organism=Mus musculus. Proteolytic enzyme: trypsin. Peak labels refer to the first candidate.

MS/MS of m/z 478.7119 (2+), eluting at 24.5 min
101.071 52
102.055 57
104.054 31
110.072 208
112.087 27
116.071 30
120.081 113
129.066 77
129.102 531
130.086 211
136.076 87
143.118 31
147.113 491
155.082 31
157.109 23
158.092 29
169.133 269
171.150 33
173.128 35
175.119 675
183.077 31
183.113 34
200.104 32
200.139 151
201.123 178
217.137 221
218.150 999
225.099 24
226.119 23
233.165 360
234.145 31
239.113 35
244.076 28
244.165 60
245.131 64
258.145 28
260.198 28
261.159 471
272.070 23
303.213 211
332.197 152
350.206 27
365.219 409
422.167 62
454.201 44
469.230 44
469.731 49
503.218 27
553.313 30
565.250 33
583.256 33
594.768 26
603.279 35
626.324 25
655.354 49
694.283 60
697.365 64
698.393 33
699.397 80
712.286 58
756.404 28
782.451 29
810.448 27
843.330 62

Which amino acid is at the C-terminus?
Arginine, written R.

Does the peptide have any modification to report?
The answer is yes: trioxidation on C5.

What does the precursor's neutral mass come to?
955.409 Da, obtained as 2 × (m/z − 1.00728).

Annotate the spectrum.
175.12 y1 | 303.21 y2 | 454.20 y3 | 583.26 y4 | 712.29 y5 | 843.33 y6 | 422.17 y6^2+ | 245.13 b2 | 503.22 b4 | 157.11 y1-18 | 158.09 y1-17 | 565.25 y4-18 | 694.28 y5-18 | 217.14 a2 | 102.06 imm E | 104.05 imm M | 112.09 imm R-17

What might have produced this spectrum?
  LMEEC[+47.9847]KR (0.90)